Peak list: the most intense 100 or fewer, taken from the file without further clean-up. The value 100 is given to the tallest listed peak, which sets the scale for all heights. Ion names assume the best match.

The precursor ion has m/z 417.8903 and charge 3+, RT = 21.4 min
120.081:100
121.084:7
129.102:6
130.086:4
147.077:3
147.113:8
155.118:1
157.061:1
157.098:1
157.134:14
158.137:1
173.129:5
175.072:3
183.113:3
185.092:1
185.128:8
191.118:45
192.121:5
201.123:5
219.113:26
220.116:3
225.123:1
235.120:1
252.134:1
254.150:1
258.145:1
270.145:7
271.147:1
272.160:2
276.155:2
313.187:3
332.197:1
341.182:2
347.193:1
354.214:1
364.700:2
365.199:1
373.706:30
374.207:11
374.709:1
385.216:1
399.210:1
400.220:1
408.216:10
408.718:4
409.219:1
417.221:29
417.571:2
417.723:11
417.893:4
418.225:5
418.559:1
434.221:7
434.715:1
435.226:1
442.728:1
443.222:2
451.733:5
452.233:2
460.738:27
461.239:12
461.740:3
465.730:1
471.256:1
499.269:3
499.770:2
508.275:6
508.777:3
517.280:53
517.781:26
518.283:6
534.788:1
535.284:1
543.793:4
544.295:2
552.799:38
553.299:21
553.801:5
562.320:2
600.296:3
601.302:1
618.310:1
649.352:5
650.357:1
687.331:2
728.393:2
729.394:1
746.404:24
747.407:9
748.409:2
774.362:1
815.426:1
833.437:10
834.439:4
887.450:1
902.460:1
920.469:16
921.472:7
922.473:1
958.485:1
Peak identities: 147.11 [y1], 276.16 [y2], 347.19 [y3], 434.22 [y4], 562.32 [y5], 649.35 [y6], 746.40 [y7], 373.71 [y7(2+)], 833.44 [y8], 920.47 [y9], 460.74 [y9(2+)], 517.28 [y10(2+)], 552.80 [y11(2+)], 219.11 [b2], 332.20 [b3], 129.10 [y1-H2O], 130.09 [y1-NH3], 258.15 [y2-H2O], 728.39 [y7-H2O], 364.70 [y7-H2O(2+)], 815.43 [y8-H2O], 408.22 [y8-H2O(2+)], 902.46 [y9-H2O], 451.73 [y9-H2O(2+)], 508.28 [y10-H2O(2+)], 543.79 [y11-H2O(2+)], 191.12 [a2], 417.89 [p(3+)], 147.08 [int. SS-CO], 157.06 [int. SS-H2O], 157.10 [int. SP-CO], 157.13 [int. AL-CO], 173.13 [int. LS-CO], 175.07 [int. SS], 183.11 [int. LS-H2O], 185.09 [int. SP], 185.13 [int. AL], 201.12 [int. LS], 254.15 [int. ALS-H2O], 272.16 [int. ALS], 313.19 [int. PSK], 400.22 [int. SPSK], 471.26 [int. PSKSA], 600.30 [int. PSKSAE], 120.08 [immonium F], 121.08 [immonium F 13C], 158.14 [int. AL-CO 13C], 192.12 [a2 13C], 220.12 [b2 13C], 365.20 [y7-H2O(2+) 13C], 374.21 [y7(2+) 13C], 374.71 [y7(2+) 13C2], 408.72 [y8-H2O(2+) 13C], 409.22 [y8-H2O(2+) 13C2], 418.23 [p(3+) 13C], 418.56 [p(3+) 13C2], 435.23 [y4 13C], 452.23 [y9-H2O(2+) 13C], 461.24 [y9(2+) 13C], 461.74 [y9(2+) 13C2], 508.78 [y10-H2O(2+) 13C], 517.78 [y10(2+) 13C], 518.28 [y10(2+) 13C2], 544.30 [y11-H2O(2+) 13C], 553.30 [y11(2+) 13C], 553.80 [y11(2+) 13C2], 601.30 [int. PSKSAE 13C], 650.36 [y6 13C], 729.39 [y7-H2O 13C], 747.41 [y7 13C], 748.41 [y7 13C2], 834.44 [y8 13C], 921.47 [y9 13C], 922.47 [y9 13C2]
Matches: {"FALSSPSKSAEK": "99%"}
Precursor mass error: -1.3 ppm; Bonds covered: 11 of 11; Precursor neutral mass: 1250.649 Da; Order not shown by the fragments: none

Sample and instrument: The fragmentation method was HCD. Sample: chemically synthesised peptides.